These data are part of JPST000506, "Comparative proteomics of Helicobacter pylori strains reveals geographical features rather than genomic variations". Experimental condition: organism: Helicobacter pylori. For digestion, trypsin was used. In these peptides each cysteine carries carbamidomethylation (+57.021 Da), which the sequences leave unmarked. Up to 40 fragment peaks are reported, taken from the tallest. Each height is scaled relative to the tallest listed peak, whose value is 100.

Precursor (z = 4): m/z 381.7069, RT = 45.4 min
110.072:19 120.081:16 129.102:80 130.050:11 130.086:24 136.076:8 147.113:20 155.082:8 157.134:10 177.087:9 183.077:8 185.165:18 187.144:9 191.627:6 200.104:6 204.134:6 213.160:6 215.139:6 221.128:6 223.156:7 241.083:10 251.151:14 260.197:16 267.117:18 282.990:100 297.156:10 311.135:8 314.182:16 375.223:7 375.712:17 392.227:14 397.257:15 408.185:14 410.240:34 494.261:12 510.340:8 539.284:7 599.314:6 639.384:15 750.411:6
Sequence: EGKIEEAQELHLK
Probability correct: 90%
Modifications: none
Molecular formula: C66H110N18O23
Calculated mass: 1522.7991 Da
Precursor mass error: -0.4 ppm
Cleavages seen: 5 of 12
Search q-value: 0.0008
Precursor neutral mass: 1522.798 Da
What each peak is:
m/z 110.072: immonium H
m/z 129.102: y1-H2O
m/z 130.086: y1-NH3
m/z 147.113: y1
m/z 260.197: y2
m/z 297.156: b3-H2O
m/z 375.223: y6-H2O 2+
m/z 375.712: y6-NH3 2+
m/z 397.257: y3
m/z 410.240: b4-H2O
m/z 510.340: y4
m/z 539.284: b5-H2O
m/z 639.384: y5
m/z 750.411: y6-NH3